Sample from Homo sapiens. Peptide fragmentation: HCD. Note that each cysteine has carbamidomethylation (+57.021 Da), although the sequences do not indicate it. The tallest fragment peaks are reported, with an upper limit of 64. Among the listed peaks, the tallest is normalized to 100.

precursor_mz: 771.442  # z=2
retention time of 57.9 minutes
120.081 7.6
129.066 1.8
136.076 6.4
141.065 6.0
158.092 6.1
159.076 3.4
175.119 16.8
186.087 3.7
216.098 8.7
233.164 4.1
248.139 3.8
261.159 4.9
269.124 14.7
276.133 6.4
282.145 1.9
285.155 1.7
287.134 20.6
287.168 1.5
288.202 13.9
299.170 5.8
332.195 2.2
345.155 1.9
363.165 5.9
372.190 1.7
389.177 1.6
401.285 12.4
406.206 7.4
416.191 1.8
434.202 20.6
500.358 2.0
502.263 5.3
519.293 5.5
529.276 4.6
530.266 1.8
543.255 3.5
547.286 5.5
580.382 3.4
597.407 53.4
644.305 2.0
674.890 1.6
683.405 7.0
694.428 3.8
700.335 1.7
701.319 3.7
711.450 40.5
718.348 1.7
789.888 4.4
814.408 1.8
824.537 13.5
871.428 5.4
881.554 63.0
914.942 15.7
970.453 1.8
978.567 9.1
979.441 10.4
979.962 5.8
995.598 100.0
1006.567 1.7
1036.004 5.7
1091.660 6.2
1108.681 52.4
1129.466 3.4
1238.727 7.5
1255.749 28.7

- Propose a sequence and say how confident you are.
  ASQFLNGLNPVLIR
Estimated probability: 0.99

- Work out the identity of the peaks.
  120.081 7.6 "imm(F)"
129.066 1.8 "?"
136.076 6.4 "?"
141.065 6.0 "b2-H2O+"
158.092 6.1 "y1-NH3+"
159.076 3.4 "b2+"
175.119 16.8 "y1+"
186.087 3.7 "?"
216.098 8.7 "internal SQ"
233.164 4.1 "internal FL-CO"
248.139 3.8 "internal QF-CO"
261.159 4.9 "internal FL"
269.124 14.7 "b3-H2O+"
276.133 6.4 "internal QF"
282.145 1.9 "?"
285.155 1.7 "internal LNG"
287.134 20.6 "b3+"
287.168 1.5 "?"
288.202 13.9 "y2+"
299.170 5.8 "?"
332.195 2.2 "?"
345.155 1.9 "internal SQF-H2O"
363.165 5.9 "internal SQF"
372.190 1.7 "?"
389.177 1.6 "?"
401.285 12.4 "y3+"
406.206 7.4 "a4+"
416.191 1.8 "b4-H2O+"
434.202 20.6 "b4+"
500.358 2.0 "y4+"
502.263 5.3 "?"
519.293 5.5 "a5+"
529.276 4.6 "b5-H2O+"
530.266 1.8 "?"
543.255 3.5 "?"
547.286 5.5 "b5+"
580.382 3.4 "y5-NH3+"
597.407 53.4 "y5+"
644.305 2.0 "b6-NH3+"
674.890 1.6 "?"
683.405 7.0 "?"
694.428 3.8 "y6-NH3+"
700.335 1.7 "b7-H2O+"
701.319 3.7 "b7-NH3+"
711.450 40.5 "y6+"
718.348 1.7 "b7+"
789.888 4.4 "?"
814.408 1.8 "b8-NH3+"
824.537 13.5 "y7+"
871.428 5.4 "?"
881.554 63.0 "y8+"
914.942 15.7 "?"
970.453 1.8 "?"
978.567 9.1 "y9-NH3+"
979.441 10.4 "?"
979.962 5.8 "?"
995.598 100.0 "y9+"
1006.567 1.7 "?"
1036.004 5.7 "?"
1091.660 6.2 "y10-NH3+"
1108.681 52.4 "y10+"
1129.466 3.4 "?"
1238.727 7.5 "y11-NH3+"
1255.749 28.7 "y11+"

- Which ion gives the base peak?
  m/z 995.598 is identified as y9+, representing the last 9 residues (NGLNPVLIR), charge 1+.

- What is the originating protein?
  Polyunsaturated fatty acid lipoxygenase ALOX15B (ALOX15B, O15296), residues 239 to 252.

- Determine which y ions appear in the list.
  y1, y2, y3, y4, y5, y6, y7, y8, y9, y10 and y11.

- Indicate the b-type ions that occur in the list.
  b2, b3, b4, b5 and b7.